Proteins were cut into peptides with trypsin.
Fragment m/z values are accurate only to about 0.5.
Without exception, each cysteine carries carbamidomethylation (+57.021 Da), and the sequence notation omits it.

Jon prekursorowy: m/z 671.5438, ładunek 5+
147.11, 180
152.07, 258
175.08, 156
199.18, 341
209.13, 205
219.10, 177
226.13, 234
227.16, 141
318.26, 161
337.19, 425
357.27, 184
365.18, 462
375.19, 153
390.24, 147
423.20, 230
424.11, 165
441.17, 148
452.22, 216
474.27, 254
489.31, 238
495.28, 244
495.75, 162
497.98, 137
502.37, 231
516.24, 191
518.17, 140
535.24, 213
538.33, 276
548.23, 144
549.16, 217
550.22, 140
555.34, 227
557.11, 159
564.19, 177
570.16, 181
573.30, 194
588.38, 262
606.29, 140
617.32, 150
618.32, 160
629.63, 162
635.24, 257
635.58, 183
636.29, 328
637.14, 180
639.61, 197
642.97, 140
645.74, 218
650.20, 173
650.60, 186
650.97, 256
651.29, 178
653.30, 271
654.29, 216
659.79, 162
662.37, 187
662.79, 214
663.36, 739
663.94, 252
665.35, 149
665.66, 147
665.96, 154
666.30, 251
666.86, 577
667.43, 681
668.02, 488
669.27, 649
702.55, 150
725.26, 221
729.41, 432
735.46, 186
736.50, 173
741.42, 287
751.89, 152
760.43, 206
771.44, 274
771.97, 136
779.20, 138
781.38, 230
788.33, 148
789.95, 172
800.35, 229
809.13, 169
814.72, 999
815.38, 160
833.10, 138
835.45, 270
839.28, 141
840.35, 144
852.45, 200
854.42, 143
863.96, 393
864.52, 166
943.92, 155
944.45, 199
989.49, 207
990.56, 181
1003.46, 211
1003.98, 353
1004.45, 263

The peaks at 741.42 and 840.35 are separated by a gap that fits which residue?
The spacing of 98.93 matches valine (V), whose residue mass is 99.07.

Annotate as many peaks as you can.
147.11: y1 +K
516.24: y5
741.42: y7 +PQ
840.35: y8 +V
1003.98: y18²⁺
226.13: b2 +QP
441.17: b4 +SQ
538.33: b5 +P
635.24: b6 +P
989.49: b9 +PQE
423.20: b4-H2O
617.32: b6-H2O

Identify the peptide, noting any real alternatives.
QPSQPPPQEIFVPTTKEPCHSKVPQPGNTK (very strong)